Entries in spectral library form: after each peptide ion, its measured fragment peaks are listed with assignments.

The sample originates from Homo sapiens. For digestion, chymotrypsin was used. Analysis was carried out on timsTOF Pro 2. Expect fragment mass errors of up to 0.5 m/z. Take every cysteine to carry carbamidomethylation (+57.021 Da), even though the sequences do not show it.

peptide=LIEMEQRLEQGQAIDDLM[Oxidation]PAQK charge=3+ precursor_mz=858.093
443.29:100 "y4"
590.32:32 "y5"
615.30:25
620.28:23
622.84:30
623.33:34 "y11^2"
635.85:26 "b10^2"
658.22:21
664.36:34 "b11^2"
672.87:45
673.87:17
674.37:28
704.39:28
715.86:27 "y13^2"
728.38:55 "b12^2"
728.88:53
755.38:17
763.89:66 "b13^2"
764.40:68
764.90:26
818.42:19 "y7"
820.94:27
850.86:19
855.49:32
860.24:29
917.44:22
933.44:69 "y8"
934.44:47 "y8 13C"
935.44:37
1046.51:49 "y9"
1047.50:26 "y9 13C"
1096.64:30
1109.52:21 "y19^2"
1110.51:18
1117.53:25 "y10"
1142.56:25 "b9"
1173.53:58
1174.03:59 "y20^2"
1174.54:77
1175.53:23
Conf.: firm

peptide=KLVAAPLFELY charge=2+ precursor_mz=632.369
295.20:15 "y2"
334.65:7
412.32:8 "b4"
413.32:11
450.27:7
457.70:6
483.36:7 "b5"
485.32:9 "b9^2"
485.82:9
486.33:13
487.29:9
500.75:8
516.60:8
527.79:7
553.30:6 "y4-H2O"
558.32:8
564.26:9
568.19:6
589.29:11
596.17:8
600.36:6
600.84:7
629.35:8
664.63:9
685.33:6
693.48:23 "b7"
694.48:21
743.43:7
762.73:6
781.41:10
781.43:12 "y6"
782.43:7 "y6 13C"
840.52:6
840.54:40 "b8"
841.54:25 "b8 13C"
969.57:100 "b9"
970.58:38 "b9 13C"
971.58:8
1082.64:10 "b10"
1083.65:10
Conf.: firm

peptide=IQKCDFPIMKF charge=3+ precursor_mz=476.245
260.18:7
294.21:18 "y2"
318.22:22 "y5^2"
342.21:5 "a3"
382.72:18
383.22:17
383.24:5
397.22:7
423.16:6
423.74:6
425.25:18 "y3"
431.25:9
431.75:14
446.74:6
470.31:7 "parent-H2O^3"
515.22:9
523.26:16
532.24:7
538.33:26 "y4"
551.25:8
593.32:6 "y9^2"
593.81:14
617.37:9
634.29:19
635.38:100 "y5"
636.38:38 "y5 13C"
637.38:10
645.32:21 "b5"
648.34:5 "y10-H2O^2"
648.83:35
649.34:18
649.83:10
651.31:12
652.32:7
657.34:10 "y10^2"
679.30:8
764.38:7
782.44:6 "y6"
792.38:32 "b6"
793.38:6 "b6 13C"
Conf.: firm

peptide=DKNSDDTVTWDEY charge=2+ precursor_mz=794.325
403.19:16
426.18:27 "y3"
445.23:11 "b4"
502.21:11
532.23:29 "a5"
560.25:15 "b5"
576.73:16
612.26:49 "y4"
613.26:12 "y4 13C"
626.26:18
626.77:20
627.27:15
639.29:43 "b11^2"
675.27:13 "b6"
703.80:30 "b12^2"
713.29:52 "y5"
714.29:15 "y5 13C"
727.72:86
728.05:100
728.39:45
728.72:27
776.31:11 "b7"
826.91:22
827.42:23
828.42:11
862.44:35
862.94:35
863.44:16
875.38:91 "b8"
876.38:34 "b8 13C"
877.38:11
911.96:31
912.46:12
915.55:15
961.99:13
976.42:38 "b9"
977.42:13 "b9 13C"
1091.04:35
1091.54:30
1092.04:36
Conf.: firm

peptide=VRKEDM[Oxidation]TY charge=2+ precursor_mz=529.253
356.23:26 "a3"
384.24:9 "b3"
388.72:10
392.75:19
397.74:26
398.24:9
406.75:35
412.18:9 "y3-H2O"
415.76:6
424.75:11
429.74:28
430.19:8
430.24:21 "y3"
438.74:35 "b7^2"
439.24:14
447.75:16
447.77:6
473.76:8
479.27:9
488.27:27
497.28:98
497.78:100
498.28:27
506.28:14
513.26:6
513.33:12 "b4"
520.28:26 "parent-H2O^2"
520.77:34
521.27:14
521.78:6
604.40:7
610.34:7 "b5-H2O"
628.36:56 "b5"
629.37:6 "b5 13C"
711.39:7
729.40:28
775.39:20 "b6"
776.40:6 "b6 13C"
876.43:6 "b7"
895.44:9
Conf.: firm